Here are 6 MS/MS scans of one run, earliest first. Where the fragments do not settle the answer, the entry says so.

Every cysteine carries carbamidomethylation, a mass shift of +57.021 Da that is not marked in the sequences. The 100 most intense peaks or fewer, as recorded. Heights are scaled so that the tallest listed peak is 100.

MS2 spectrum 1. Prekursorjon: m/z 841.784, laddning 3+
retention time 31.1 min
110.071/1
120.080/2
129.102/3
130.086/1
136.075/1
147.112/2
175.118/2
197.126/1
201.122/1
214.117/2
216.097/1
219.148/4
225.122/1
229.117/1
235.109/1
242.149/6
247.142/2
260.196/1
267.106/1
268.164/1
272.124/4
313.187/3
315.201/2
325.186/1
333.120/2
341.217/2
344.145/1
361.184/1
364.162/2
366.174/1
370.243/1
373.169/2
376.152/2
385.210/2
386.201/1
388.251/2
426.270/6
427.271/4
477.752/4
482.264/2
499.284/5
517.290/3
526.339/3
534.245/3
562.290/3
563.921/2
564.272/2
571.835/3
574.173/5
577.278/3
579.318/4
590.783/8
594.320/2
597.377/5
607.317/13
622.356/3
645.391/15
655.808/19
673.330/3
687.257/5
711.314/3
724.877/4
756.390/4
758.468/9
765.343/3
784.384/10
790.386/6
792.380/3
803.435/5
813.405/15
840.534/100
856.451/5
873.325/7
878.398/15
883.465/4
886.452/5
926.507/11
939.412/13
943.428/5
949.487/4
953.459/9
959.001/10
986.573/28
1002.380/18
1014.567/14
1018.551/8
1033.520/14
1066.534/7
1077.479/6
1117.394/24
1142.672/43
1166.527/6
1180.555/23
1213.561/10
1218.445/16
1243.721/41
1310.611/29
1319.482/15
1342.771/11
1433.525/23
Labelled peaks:
Imm-H 110.071
y1-H2O 129.102
y1-NH3 130.086
y1 147.112
b2-NH3 225.122
b2 242.149
y2 260.196
int. GVD 272.124
b3 341.217
int. VEH 366.174
y3-H2O 370.243
int. TGVD 373.169
int. EM(+15.99)V 376.152
int. KEQ 386.201
y3 388.251
y4-H2O 499.284
y4 517.290
y10++ 571.835
a5 579.318
b10++ 590.783
b5 607.317
y11++ 622.356
y5 645.391
y6 758.468
b7 803.435
y8 986.573
y18-NH3++ 1018.551
b9 1033.520
y10 1142.672
b10 1180.555
y11 1243.721
y12 1342.771
Proposed sequence: IQVEHPVTEM(+15.99)VTGVDLIKEQIK as its M+1 isotope (high, 99%)
Molecular formula: C111H188N28O36S
Bond coverage: 15 of 21
Source protein: Biotin carboxylase (PPAR00522_LOCUS12095, A0A7S0YER7)
Location: 332-353
Residues the ladder does not order: I1-Q2, E4-H5, P6-V7, T8-E9, G13-V14, D15-L16

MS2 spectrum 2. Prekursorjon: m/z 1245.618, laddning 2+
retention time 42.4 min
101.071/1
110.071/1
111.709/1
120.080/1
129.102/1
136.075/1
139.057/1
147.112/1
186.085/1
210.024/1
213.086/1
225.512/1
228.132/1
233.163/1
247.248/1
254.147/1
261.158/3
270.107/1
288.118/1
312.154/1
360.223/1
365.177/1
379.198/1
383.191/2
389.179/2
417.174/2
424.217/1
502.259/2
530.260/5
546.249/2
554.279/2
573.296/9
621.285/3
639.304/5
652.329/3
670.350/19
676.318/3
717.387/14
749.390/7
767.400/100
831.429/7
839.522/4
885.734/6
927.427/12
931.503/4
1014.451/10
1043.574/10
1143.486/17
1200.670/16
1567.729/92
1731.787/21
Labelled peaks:
Imm-Q 101.071
Imm-F 120.080
y1-H2O 129.102
Imm-Y 136.075
y1 147.112
int. QG 186.085
int. PD 213.086
int. VQ 228.132
a2 233.163
b2 261.158
int. PDV 312.154
b3 360.223
int. PDVIE 554.279
y6 573.296
y7-H2O 652.329
y7 670.350
y8-H2O 749.390
y8 767.400
y9 927.427
y10 1014.451
y15 1567.729
Proposed sequence: FLVQGTLYPDVIESCPPPGSGQK as its M+1 isotope (fairly high, 85%)
Molecular formula: C112H173N27O35S
Bond coverage: 9 of 22
Source protein: GMP synthase [glutamine-hydrolyzing] (PPAR00522_LOCUS17703, A0A7S0YS74)
Location: 334-356
Residues the ladder does not order: F1-L2, Q4-Y8, P9-E13, P18-Q22

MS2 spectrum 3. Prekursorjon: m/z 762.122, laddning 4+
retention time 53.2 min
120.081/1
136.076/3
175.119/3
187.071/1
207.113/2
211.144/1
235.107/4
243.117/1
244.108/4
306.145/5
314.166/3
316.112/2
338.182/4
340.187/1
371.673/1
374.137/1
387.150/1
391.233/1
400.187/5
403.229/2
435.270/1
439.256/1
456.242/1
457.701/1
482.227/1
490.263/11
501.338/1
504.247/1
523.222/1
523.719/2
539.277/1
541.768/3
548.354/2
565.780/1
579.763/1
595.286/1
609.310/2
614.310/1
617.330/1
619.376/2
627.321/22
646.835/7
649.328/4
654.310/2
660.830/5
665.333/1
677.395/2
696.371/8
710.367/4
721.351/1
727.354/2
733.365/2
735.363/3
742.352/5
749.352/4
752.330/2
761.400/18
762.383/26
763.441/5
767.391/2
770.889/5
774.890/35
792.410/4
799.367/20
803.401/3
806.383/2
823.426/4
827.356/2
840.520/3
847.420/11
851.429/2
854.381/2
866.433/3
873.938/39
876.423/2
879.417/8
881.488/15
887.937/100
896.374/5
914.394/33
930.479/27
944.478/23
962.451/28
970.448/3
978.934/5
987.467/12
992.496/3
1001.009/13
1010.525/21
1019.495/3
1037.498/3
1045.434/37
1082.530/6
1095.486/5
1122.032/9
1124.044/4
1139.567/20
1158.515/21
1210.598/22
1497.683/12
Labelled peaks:
Imm-Y 136.076
y1 175.119
a2 207.113
b2 235.107
b3 306.145
y5++ 314.166
int. HSI 338.182
int. PEI 340.187
y6++ 371.673
y7++ 400.187
y3 403.229
y8++ 457.701
b5 490.263
y9++ 523.222
y9++ M+1 523.719
y10++ 579.763
y5-H2O 609.310
y5 627.321
y6 742.352
y13++ 749.352
y7 799.367
b8 803.401
y24+++ 876.423
y8-H2O 896.374
y8 914.394
y17-NH3++ 978.934
y9 1045.434
y20++ 1122.032
y10 1158.515
y13 1497.683
Proposed sequence: YAAIAQNAGLVPIVEPEILMDGDHSIDR and a potassium ion in place of a proton (+37.956 Da), position not fixed by the fragments (fairly high, 90%)
Source protein: Fructose-bisphosphate aldolase (PPAR00522_LOCUS4779, A0A7S0USX9)
Location: 33-60

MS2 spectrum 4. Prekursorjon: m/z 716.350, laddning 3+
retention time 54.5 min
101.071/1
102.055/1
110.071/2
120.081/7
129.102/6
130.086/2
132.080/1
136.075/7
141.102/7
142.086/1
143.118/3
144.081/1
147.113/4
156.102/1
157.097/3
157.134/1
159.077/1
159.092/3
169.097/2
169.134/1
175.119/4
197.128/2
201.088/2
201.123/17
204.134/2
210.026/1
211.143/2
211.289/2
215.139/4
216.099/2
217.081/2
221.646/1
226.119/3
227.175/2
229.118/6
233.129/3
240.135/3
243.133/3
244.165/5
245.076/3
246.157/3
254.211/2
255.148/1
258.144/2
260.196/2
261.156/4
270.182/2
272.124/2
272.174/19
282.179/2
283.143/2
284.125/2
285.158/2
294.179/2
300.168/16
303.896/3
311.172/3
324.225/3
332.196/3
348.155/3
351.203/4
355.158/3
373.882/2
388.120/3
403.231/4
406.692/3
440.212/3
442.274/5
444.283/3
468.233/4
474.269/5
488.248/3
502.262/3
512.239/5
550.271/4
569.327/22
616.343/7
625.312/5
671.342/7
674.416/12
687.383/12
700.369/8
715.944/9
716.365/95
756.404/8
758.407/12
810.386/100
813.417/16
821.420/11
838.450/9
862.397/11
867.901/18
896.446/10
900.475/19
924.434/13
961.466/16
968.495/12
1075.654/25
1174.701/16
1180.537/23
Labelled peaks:
Imm-E 102.055
y1-H2O 129.102
y1-NH3 130.086
y1 147.113
Imm-W 159.092
int. PAA 240.135
y2 261.156
int. AAE 272.124
a2 272.174
int. DPA 284.125
int. AAAA 285.158
b2 300.168
int. PAAA 311.172
y3 332.196
y4 403.231
int. PAAAE 440.212
y5 474.269
y7 616.343
y8 687.383
y9 758.407
y18++ 810.386
b8 838.450
y19++ 867.901
y20++ 924.434
Proposed sequence: LWIDPAAAEAEAEAAAAAAANK with a sodium ion in place of a proton (+21.982 Da); the site is not settled (fairly high, 90%)
Source protein: DnaJ homolog subfamily C member 2 (PPAR00522_LOCUS4686, A0A7S0USX6)
Location: 57-78

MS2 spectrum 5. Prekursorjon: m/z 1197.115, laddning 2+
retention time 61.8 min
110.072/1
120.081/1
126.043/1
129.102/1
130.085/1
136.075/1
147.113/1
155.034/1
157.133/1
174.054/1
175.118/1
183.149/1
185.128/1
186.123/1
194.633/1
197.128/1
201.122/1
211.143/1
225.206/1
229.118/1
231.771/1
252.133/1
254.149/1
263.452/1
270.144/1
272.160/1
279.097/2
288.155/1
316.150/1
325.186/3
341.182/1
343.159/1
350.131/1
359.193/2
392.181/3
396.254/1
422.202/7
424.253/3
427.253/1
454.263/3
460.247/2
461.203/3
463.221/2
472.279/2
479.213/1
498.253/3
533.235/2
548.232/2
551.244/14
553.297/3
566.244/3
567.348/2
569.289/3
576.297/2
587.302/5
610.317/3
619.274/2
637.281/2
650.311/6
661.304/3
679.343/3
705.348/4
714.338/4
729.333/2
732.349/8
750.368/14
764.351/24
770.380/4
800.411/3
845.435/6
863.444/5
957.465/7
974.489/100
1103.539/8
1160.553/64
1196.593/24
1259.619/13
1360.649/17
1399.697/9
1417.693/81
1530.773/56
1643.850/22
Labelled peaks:
y1-H2O 129.102
y1-NH3 130.085
Imm-Y 136.075
y1 147.113
int. LA-CO 157.133
int. PI-CO 183.149
int. LA 185.128
int. LS 201.122
int. PI 211.143
int. DL 229.118
int. SLA-H2O 254.149
int. LSS-H2O 270.144
int. SLA 272.160
b2 279.097
int. LSS 288.155
int. DLS 316.150
int. PIN 325.186
int. NVE 343.159
int. SSLA 359.193
b3 392.181
y3 422.202
int. PINV 424.253
b4-H2O 461.203
b4 479.213
y4-H2O 533.235
b5-H2O 548.232
y4 551.244
int. PINVE 553.297
b5 566.244
int. PINVEG 610.317
y5 650.311
b7-H2O 732.349
b7 750.368
y6 764.351
b8-H2O 845.435
b8 863.444
y8-NH3 957.465
y8 974.489
y9 1103.539
y10 1160.553
y11 1259.619
y13-H2O 1399.697
y13 1417.693
y14 1530.773
y15 1643.850
Proposed sequence: YDLSSLAILGTVGEPINVEGW(+31.99)K (fairly high, 85%)
Molecular formula: C108H169N25O36
Bond coverage: 16 of 21
Source protein: Acetyl-coenzyme A synthetase (PPAR00522_LOCUS11893, A0A6U0VSC6)
Location: 395-416
Residues the ladder does not order: Y1-D2, L6-A7, G10-T11, P15-I16, G20-W21

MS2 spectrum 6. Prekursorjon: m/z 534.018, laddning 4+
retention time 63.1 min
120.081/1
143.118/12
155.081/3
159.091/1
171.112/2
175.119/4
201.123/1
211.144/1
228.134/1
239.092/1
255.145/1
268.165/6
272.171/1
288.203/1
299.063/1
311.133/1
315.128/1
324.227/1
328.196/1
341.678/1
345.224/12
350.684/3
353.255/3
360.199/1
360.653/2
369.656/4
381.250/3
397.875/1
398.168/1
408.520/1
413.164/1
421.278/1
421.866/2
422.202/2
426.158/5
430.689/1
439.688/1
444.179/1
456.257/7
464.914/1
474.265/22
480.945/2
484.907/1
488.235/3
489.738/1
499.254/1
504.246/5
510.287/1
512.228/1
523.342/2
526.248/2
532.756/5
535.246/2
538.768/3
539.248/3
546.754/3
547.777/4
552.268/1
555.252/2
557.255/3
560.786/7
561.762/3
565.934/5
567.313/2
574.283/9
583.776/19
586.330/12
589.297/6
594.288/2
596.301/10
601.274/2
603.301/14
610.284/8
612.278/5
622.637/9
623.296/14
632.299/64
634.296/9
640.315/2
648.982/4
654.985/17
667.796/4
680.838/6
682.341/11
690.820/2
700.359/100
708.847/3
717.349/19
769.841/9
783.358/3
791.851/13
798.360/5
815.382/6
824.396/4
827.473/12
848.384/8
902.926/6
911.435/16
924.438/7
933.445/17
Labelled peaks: nothing assigned
Proposed sequence: no peptide assigned

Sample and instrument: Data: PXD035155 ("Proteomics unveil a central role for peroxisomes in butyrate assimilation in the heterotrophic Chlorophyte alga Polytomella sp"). Species sampled: Polytomella sp. SAG 198.80. Sample details: strain: SAG 198.80; material: cells; medium: HAP medium with acetate (1 gC/L); time: exponential growth phase. The sample was digested using trypsin. Source instrument: Q Exactive HF.